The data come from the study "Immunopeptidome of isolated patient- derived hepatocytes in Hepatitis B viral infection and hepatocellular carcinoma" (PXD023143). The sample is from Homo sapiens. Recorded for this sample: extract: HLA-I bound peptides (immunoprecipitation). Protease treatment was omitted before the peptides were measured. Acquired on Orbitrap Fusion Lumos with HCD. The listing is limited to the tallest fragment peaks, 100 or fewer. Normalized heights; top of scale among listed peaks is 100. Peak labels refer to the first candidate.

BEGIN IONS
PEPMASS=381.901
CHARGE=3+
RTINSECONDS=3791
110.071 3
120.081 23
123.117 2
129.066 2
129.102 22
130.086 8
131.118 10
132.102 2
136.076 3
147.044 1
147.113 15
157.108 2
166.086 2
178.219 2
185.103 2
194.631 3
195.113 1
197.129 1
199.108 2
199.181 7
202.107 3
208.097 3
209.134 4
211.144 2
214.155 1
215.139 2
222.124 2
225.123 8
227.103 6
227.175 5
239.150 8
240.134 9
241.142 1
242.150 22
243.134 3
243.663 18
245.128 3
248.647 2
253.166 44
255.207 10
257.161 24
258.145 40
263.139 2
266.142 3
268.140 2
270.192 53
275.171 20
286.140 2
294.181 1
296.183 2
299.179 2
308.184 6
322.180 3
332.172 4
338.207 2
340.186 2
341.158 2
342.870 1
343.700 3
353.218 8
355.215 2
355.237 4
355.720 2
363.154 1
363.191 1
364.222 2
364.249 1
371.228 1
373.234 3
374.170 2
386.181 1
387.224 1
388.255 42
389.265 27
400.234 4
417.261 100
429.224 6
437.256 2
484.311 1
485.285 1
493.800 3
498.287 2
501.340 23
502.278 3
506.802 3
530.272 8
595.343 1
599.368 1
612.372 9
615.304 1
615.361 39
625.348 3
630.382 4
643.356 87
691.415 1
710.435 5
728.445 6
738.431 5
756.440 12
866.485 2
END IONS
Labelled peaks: 120.08 is immonium F; 129.10 is y1-H2O; 130.09 is y1-NH3; 147.11 is y1; 194.63 is y3^2; 199.11 is PE-CO internal; 199.18 is IL-CO internal; 209.13 is b3^2; 214.16 is LQ-CO internal; 215.14 is EI-CO internal; 225.12 is EI-H2O internal; 227.10 is PE internal; 227.18 is IL internal; 242.15 is LQ internal; 243.13 is EI internal; 245.13 is FP internal; 253.17 is b2-NH3; 257.16 is y2-H2O; 258.15 is y2-NH3; 270.19 is b2; 275.17 is y2; 322.18 is b5^2; 340.19 is PEI internal; 355.22 is y6-H2O^2; 355.24 is ILQ internal; 364.22 is y6^2; 371.23 is y3-NH3; 374.17 is FPE internal; 388.26 is y3; 389.27 is a3; 400.23 is b3-NH3; 417.26 is b3; 484.31 is y4-NH3; 501.34 is y4; 506.80 is y8-H2O^2; 530.27 is RFPE internal; 612.37 is y5-H2O; 615.36 is a5; 625.35 is b5-H2O; 630.38 is y5; 643.36 is b5; 728.45 is a6; 738.43 is b6-H2O; 756.44 is b6
Candidate: LRFPEILQK
Posterior probability: 99%
Modifications: none
Elemental formula: C54H90N14O13
Theoretical neutral mass: 1142.6812 Da
Explained intensity: 80%